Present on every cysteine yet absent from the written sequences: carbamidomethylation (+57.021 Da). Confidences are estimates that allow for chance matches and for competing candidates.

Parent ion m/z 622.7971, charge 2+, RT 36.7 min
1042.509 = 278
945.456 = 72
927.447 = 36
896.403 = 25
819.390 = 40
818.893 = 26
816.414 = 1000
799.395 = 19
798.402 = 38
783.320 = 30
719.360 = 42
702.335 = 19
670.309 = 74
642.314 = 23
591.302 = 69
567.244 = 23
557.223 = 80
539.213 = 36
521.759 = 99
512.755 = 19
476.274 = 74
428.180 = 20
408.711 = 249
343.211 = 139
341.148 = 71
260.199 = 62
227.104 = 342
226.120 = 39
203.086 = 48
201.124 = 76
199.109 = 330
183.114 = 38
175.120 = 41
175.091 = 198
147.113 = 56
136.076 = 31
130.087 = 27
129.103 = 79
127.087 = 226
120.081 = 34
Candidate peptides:
* AMPEPQDSELK (confidence 99%)
Monoisotopic mass: 1243.5755 Da | Bond coverage: 8 of 10 | Protein match: Synaptic vesicle membrane protein VAT-1 homolog-like (VAT1L, A0A6J2F5T5) | Protein positions: 61-71 | Organism: Zalophus californianus | Measured neutral mass: 1243.580 Da | Order taken from the database: A1-M2, S8-E9
Ions assigned: 147.11 [y1]; 260.20 [y2]; 476.27 [y4]; 591.30 [y5]; 719.36 [y6]; 816.41 [y7]; 408.71 [y7(2+)]; 945.46 [y8]; 1042.51 [y9]; 521.76 [y9(2+)]; 203.09 [b2]; 129.10 [y1-H2O]; 130.09 [y1-NH3]; 702.34 [y6-NH3]; 798.40 [y7-H2O]; 799.40 [y7-NH3]; 927.45 [y8-H2O]; 512.76 [y9-H2O(2+)]; 175.09 [a2]; 199.11 [internal-PE-CO]; 226.12 [internal-PQ]; 227.10 [internal-PE]; 341.15 [internal-PQD]; 428.18 [internal-PQDS]; 557.22 [internal-PQDSE]; 567.24 [internal-PEPQD]; 670.31 [internal-PQDSEL]

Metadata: Sample species: Zalophus californianus. Sample details: material: cerebrospinal fluid; setting: stranded animals in rehabilitation, collected post-mortem. Proteolytic enzyme: trypsin. The experiment used Orbitrap Fusion Lumos as its mass spectrometer.